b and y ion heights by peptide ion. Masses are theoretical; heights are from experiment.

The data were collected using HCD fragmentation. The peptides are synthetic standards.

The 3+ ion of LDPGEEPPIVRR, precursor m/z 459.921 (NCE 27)
175.119 3 y1
229.118 10 b2
369.243 25 y6++
433.764 6 y7++
498.285 10 y8++
526.796 52 y9++
575.322 100 y10++
632.836 4 y11++
737.478 3 y6

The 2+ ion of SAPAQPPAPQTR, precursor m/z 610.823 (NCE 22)
256.129 1 b3
327.166 4 b4
383.714 6 y7++
447.743 2 y8++
455.225 26 b5
501.278 3 y4
531.788 100 y10++
552.278 2 b6
669.368 4 y6
720.367 2 b8
766.421 78 y7
894.479 4 y8
965.516 1 y9
1062.569 2 y10

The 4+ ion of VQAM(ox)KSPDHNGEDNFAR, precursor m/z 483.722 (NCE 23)
175.119 6 y1
197.116 5 y3++
228.134 26 b2
246.156 33 y2
254.137 2 y4++
287.655 2 b5++
299.171 3 b3
311.651 2 y5++
331.171 6 b6++
375.510 3 b10+++
393.224 24 y3
394.517 3 b11+++
424.518 3 y11+++
437.531 6 b12+++
446.207 2 b4
453.529 5 y12+++
461.704 1 y8++
475.874 10 b13+++
505.740 5 b9++
507.267 11 y4
513.888 7 b14+++
530.234 6 y9++
545.239 5 y14+++
562.911 15 b15+++
568.918 100 y15+++
574.302 4 b5
591.272 1 b11++
611.604 45 y16+++
622.294 14 y5
636.274 29 y11++
655.793 7 b12++
679.790 10 y12++
713.307 22 b13++
743.837 6 y13++
751.337 3 y6
770.328 27 b14++
808.358 5 y7
922.401 2 y8

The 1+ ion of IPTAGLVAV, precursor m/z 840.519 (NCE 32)
189.123 2 y2
211.144 10 b2
288.192 2 y3
312.192 10 b3
383.229 10 b4
440.250 100 b5
553.334 60 b6
652.403 42 b7
723.440 16 b8
727.435 11 y8

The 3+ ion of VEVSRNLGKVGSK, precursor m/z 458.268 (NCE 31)
147.113 7 y1
229.118 23 b2
234.145 2 y2
291.166 6 y3
390.235 5 y4
492.285 2 b9++
523.309 18 y10++
570.330 2 b11++
571.320 2 b5
572.844 100 y11++
575.351 5 y6
637.365 79 y12++
685.363 2 b6
983.563 1 b9

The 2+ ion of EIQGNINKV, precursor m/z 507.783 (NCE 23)
118.086 10 y1
243.134 25 b2
246.181 18 y2
360.224 31 y3
371.193 13 b3
386.719 50 y7++
443.261 6 y8++
449.243 6 b8++
473.308 17 y4
542.257 4 b5
587.351 10 y5
644.373 100 y6
655.341 11 b6
769.384 6 b7
772.431 71 y7
897.479 3 b8

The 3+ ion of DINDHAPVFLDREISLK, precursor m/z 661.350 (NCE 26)
147.113 50 y1
229.118 28 b2
260.197 15 y2
343.161 7 b3
347.229 11 y3
373.232 22 y6++
458.188 8 b4
460.313 10 y4
560.822 4 y9++
561.783 4 b10++
595.247 19 b5
610.356 3 y10++
658.882 58 y11++
666.284 26 b6
694.401 69 y12++
745.457 3 y6
761.868 24 b13++
762.930 72 y13++
818.410 21 b14++
820.444 49 y14++
861.926 47 b15++
877.465 100 y15++
918.468 46 b16++
973.568 6 y8
1009.474 6 b9
1120.636 4 y9
1237.585 4 b11
1316.757 12 y11

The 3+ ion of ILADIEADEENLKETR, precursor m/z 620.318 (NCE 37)
175.119 27 y1
227.175 100 b2
267.156 1 y4++
276.167 89 y2
298.213 8 b3
380.719 7 y6++
405.209 54 y3
413.239 15 b4
445.241 7 y7++
509.762 17 y8++
533.304 52 y4
567.275 21 y9++
602.794 35 y10++
646.388 27 y5
667.315 29 y11++
723.857 14 y12++
760.431 48 y6
781.371 7 y13++
816.889 9 y14++
889.474 45 y7
1018.516 48 y8
1099.515 1 b10
1133.543 66 y9
1204.580 74 y10
1333.623 41 y11
1446.707 4 y12
1561.734 2 y13

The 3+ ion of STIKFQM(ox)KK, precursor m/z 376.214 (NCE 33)
147.113 69 y1
189.087 33 b2
275.208 27 y2
349.189 8 y5++
413.236 64 y6++
422.243 29 y3
469.778 24 y7++
520.302 8 y8++
550.302 15 y4
577.334 3 b5
697.370 100 y5
825.465 32 y6

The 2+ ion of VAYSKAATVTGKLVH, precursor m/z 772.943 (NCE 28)
156.077 100 y1
171.113 7 b2
255.145 26 y2
334.176 10 b3
368.229 8 y3
421.208 12 b4
549.303 11 b5
553.346 7 y5
562.843 15 y11++
606.359 20 y12++
620.340 19 b6
645.874 19 b13++
654.393 15 y6
687.891 34 y13++
691.377 16 b7
695.409 23 b14++
723.409 14 y14++
753.462 11 y7
792.425 7 b8
854.509 21 y8
891.493 14 b9
925.547 30 y9
992.541 4 b10
996.584 48 y10
1049.563 4 b11
1124.679 9 y11
1177.658 7 b12
1211.711 7 y12
1290.742 11 b13
1389.810 43 b14

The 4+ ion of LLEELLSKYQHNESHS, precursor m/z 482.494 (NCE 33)
106.050 10 y1
227.175 40 b2
243.109 34 y2
330.141 27 y3
355.646 12 y6++
356.218 9 b3
406.183 4 y10+++
419.676 1 y7++
443.878 8 y11+++
459.183 11 y4
481.572 9 y12+++
485.261 14 b4
501.207 17 y8++
524.586 2 y13+++
565.255 31 y9++
567.601 4 y14+++
573.226 31 y5
598.345 2 b5
605.295 4 y15+++
608.771 100 y10++
665.313 59 y11++
710.285 28 y6
721.855 37 y12++
786.376 29 y13++
838.344 7 y7
850.897 14 y14++
1001.407 22 y8
1129.502 4 y9
1216.534 8 y10

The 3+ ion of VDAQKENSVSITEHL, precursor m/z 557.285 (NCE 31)
132.102 30 y1
215.103 38 b2
269.161 47 y2
286.140 5 b3
398.203 13 y3
414.198 8 b4
436.709 11 b8++
443.237 14 y8++
499.251 38 y4
500.259 12 y9++
612.335 19 y5
628.828 15 y11++
692.857 6 y12++
699.367 100 y6
728.376 34 y13++
785.889 29 y14++
798.436 20 y7
872.411 31 b8
885.468 7 y8
1128.553 6 y10